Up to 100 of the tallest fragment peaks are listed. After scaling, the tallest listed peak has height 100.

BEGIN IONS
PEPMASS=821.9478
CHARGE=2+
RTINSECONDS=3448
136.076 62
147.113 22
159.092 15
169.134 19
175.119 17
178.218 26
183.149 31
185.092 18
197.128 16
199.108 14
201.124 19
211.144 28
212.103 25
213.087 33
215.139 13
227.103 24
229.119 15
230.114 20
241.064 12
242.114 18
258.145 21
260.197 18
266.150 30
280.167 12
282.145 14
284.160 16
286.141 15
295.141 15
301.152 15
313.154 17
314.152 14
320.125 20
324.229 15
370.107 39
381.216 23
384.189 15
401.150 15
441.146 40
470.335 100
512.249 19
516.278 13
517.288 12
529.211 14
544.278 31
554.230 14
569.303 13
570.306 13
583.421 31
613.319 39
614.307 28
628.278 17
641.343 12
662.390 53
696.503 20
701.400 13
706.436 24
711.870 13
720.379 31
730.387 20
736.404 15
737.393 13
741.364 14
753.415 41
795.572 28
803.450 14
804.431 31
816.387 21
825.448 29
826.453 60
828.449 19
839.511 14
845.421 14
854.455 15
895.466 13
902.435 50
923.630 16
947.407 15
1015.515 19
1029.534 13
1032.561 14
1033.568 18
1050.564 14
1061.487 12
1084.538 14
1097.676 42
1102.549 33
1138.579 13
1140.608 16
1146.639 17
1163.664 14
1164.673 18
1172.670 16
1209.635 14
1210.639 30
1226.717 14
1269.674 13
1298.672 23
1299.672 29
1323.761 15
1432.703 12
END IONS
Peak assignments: 147.113 is y1; 260.197 is y2; 470.335 is y4; 583.421 is y5; 696.503 is y6; 795.572 is y7; 923.630 is y8; 1097.676 is y9; 1226.717 is y10; 1323.761 is y11; 662.390 is y11++; 320.125 is b3
Peptide matches:
1. FGDPEC[Propionamide]QVILPLLK | good
Modifications: propionamide on C6
Molecular formula: C76H123N17O21S
Precursor mass error: +0.6 ppm
Cleavages seen: 10 of 13
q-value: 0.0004
Organism: Homo sapiens
Measured neutral mass: 1641.881 Da
Residues whose order the peaks leave open: F1-D3, P11-L12

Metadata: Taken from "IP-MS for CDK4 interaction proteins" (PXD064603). Organism(s): Homo sapiens. Sample conditions: strain: HEK-293T; material: cells; genotype: Flag empty vector; treatment: anti-Flag immunoprecipitation; time: 48 h after transfection; extract: Flag M2-agarose pull-down, SDS-PAGE. The digesting enzyme was trypsin. Instrument used: Orbitrap Fusion Lumos. Fragmentation used: HCD.